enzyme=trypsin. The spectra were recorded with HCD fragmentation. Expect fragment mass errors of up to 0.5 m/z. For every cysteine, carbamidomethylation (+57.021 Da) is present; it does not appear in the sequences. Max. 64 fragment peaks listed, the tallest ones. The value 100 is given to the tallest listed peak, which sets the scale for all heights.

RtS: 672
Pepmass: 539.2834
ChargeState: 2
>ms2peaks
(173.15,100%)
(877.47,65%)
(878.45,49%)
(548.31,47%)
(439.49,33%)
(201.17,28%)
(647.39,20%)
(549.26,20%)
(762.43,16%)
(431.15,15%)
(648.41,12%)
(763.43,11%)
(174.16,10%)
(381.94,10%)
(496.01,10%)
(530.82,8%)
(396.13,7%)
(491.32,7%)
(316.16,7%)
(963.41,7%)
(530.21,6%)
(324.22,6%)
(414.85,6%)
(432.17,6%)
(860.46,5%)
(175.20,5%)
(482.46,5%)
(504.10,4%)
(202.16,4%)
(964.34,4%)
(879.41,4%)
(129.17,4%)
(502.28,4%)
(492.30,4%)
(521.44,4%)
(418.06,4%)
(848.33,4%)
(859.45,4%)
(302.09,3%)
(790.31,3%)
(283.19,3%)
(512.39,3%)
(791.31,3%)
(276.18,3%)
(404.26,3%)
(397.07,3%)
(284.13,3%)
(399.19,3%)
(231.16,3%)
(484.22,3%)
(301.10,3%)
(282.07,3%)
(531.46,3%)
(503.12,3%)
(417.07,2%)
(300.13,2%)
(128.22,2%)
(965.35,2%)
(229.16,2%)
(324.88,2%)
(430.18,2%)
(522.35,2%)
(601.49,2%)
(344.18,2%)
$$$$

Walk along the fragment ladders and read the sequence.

The precursor sits at m/z 539.2834 with charge 2+, so the neutral mass is 1076.552 Da.

Series: y; read from: C-terminus; start: water plus a proton (19.018):
y2 276.18: +257.16 = a gap, perhaps A + W, or C(+57.02) + P, or E + K/Q, or R + T
y3 404.26: +128.08 = K/Q
y4 491.32: +87.06 = S
y5 548.31: +56.99 = G
y6 647.39: +99.08 = V
y7 762.43: +115.04 = D
y8 877.47: +115.04 = D
What remains between the final y ion and the whole peptide (MH+)? 200.09 = a gap, perhaps A + E, or L/I + S, or T + V

The b ions, taken from the N-terminus, build up from a proton (1.007):
b2 201.17: +200.16 = a gap, perhaps A + E, or L/I + S, or T + V
b3 316.16: +114.99 = D
b4 431.15: +114.99 = D
b5 530.21: +99.06 = V

Together the steps give <200.16>DDVGS(K/Q)<257.16>, with each open stretch written as its mass.

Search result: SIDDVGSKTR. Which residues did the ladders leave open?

SI accounts for the 200.16 gap (calc. 200.116).
TR accounts for the 257.16 gap (calc. 257.149).
The whole peptide comes to 1076.546 Da, against 1076.552 measured.

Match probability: 99%
Ion assignments: {"a2+": 173.15, "b2+": 201.17, "y2+": 276.18, "b3+": 316.16, "y6++": 324.22, "y7++": 381.94, "y3+": 404.26, "b4+": 431.15, "b4+ isotope": 432.17, "y8++": 439.49, "y4+": 491.32, "y9++": 496.01, "a5+": 502.28, "b5+": 530.21, "y5+": 548.31, "y5+ isotope": 549.26, "y6+": 647.39, "y7+": 762.43, "y8-H2O+": 859.45, "y8-NH3+": 860.46, "y8+": 877.47}